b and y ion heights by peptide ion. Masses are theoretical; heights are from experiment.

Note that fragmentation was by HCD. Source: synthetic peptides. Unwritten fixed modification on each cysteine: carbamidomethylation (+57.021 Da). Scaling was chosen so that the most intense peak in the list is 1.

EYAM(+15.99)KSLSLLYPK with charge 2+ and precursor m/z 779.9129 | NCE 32
> picco 147.113: 0.21 y(1)
> picco 244.166: 1.00 y(2)
> picco 364.150: 0.09 b(3)
> picco 407.229: 0.22 y(3)
> picco 633.860: 0.13 y(11)²⁺
> picco 833.513: 0.10 y(7)
> picco 920.545: 0.21 y(8)
> picco 1048.640: 0.09 y(9)

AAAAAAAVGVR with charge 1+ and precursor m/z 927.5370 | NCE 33
> picco 175.119: 0.68 y(1)
> picco 214.119: 0.23 b(3)
> picco 274.187: 0.08 y(2)
> picco 285.156: 0.37 b(4)
> picco 331.209: 0.15 y(3)
> picco 356.193: 0.55 b(5)
> picco 427.230: 1.00 b(6)
> picco 498.267: 0.84 b(7)
> picco 597.336: 0.31 b(8)
> picco 654.357: 0.18 b(9)
> picco 753.425: 0.09 b(10)

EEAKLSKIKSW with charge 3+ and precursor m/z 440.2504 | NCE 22
> picco 205.097: 0.14 y(1)
> picco 259.092: 0.13 b(2)
> picco 267.158: 0.11 y(4)²⁺
> picco 292.129: 0.12 y(2)
> picco 330.130: 0.01 b(3)
> picco 331.205: 0.09 y(5)²⁺
> picco 374.721: 0.13 y(6)²⁺
> picco 393.721: 0.01 b(7)²⁺
> picco 420.224: 0.13 y(3)
> picco 431.263: 0.24 y(7)²⁺
> picco 450.263: 0.01 b(8)²⁺
> picco 495.311: 0.16 y(8)²⁺
> picco 514.311: 0.04 b(9)²⁺
> picco 530.829: 1.00 y(9)²⁺
> picco 533.308: 0.33 y(4)
> picco 557.827: 0.57 b(10)²⁺
> picco 571.309: 0.01 b(5)
> picco 595.351: 0.19 y(10)²⁺
> picco 658.341: 0.01 b(6)
> picco 661.403: 0.06 y(5)
> picco 748.435: 0.04 y(6)
> picco 861.519: 0.02 y(7)

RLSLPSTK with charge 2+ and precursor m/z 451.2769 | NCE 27
> picco 147.113: 1.00 y(1)
> picco 248.160: 0.53 y(2)
> picco 432.245: 0.26 y(4)
> picco 470.309: 0.47 b(4)
> picco 654.393: 0.65 b(6)
> picco 755.441: 0.73 b(7)

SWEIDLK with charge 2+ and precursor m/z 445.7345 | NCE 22
> picco 147.113: 0.03 y(1)
> picco 260.197: 0.19 y(2)
> picco 274.119: 0.52 b(2)
> picco 375.224: 0.05 y(3)
> picco 402.219: 0.09 y(6)²⁺
> picco 403.161: 0.08 b(3)
> picco 488.308: 0.14 y(4)
> picco 516.245: 0.01 b(4)
> picco 617.350: 1.00 y(5)
> picco 631.272: 0.03 b(5)
> picco 744.356: 0.01 b(6)
> picco 803.430: 0.04 y(6)

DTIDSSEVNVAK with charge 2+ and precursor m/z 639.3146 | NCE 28
> picco 147.113: 0.06 y(1)
> picco 217.082: 0.31 b(2)
> picco 218.150: 0.09 y(2)
> picco 317.218: 0.04 y(3)
> picco 330.166: 0.03 b(3)
> picco 431.261: 0.14 y(4)
> picco 445.193: 0.06 b(4)
> picco 530.330: 0.10 y(5)
> picco 531.277: 0.02 y(10)²⁺
> picco 532.225: 0.02 b(5)
> picco 659.372: 0.10 y(6)
> picco 746.404: 0.21 y(7)
> picco 833.436: 0.44 y(8)
> picco 948.463: 1.00 y(9)
> picco 1060.479: 0.02 b(10)
> picco 1061.547: 0.25 y(10)

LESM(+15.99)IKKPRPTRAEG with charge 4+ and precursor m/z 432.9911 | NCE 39
> picco 243.134: 0.03 b(2)
> picco 315.664: 0.01 y(6)²⁺
> picco 380.560: 0.02 y(10)³⁺
> picco 393.714: 0.02 y(7)²⁺
> picco 418.254: 0.04 y(11)³⁺
> picco 442.241: 0.41 y(8)²⁺
> picco 467.266: 0.05 y(12)³⁺
> picco 485.282: 0.02 b(12)³⁺
> picco 496.277: 0.09 y(13)³⁺
> picco 506.288: 0.64 y(9)²⁺
> picco 570.336: 1.00 y(10)²⁺
> picco 626.878: 0.60 y(11)²⁺
> picco 630.321: 0.20 y(6)
> picco 700.396: 0.02 y(12)²⁺
> picco 883.474: 0.03 y(8)

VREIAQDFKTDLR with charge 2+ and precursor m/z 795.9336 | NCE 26
> picco 175.119: 0.07 y(1)
> picco 256.177: 0.03 b(2)
> picco 288.203: 1.00 y(2)
> picco 385.219: 0.02 b(3)
> picco 403.230: 0.02 y(3)
> picco 498.303: 0.02 b(4)
> picco 504.278: 0.01 y(4)
> picco 652.336: 0.02 b(11)²⁺
> picco 697.399: 0.02 b(6)
> picco 779.441: 0.25 y(6)
> picco 812.426: 0.27 b(7)
> picco 894.468: 0.02 y(7)
> picco 959.495: 0.02 b(8)
> picco 1022.527: 0.01 y(8)
> picco 1087.589: 0.01 b(9)
> picco 1093.564: 0.02 y(9)
> picco 1206.648: 0.03 y(10)
> picco 1303.664: 0.56 b(11)
> picco 1335.690: 0.03 y(11)
> picco 1416.748: 0.03 b(12)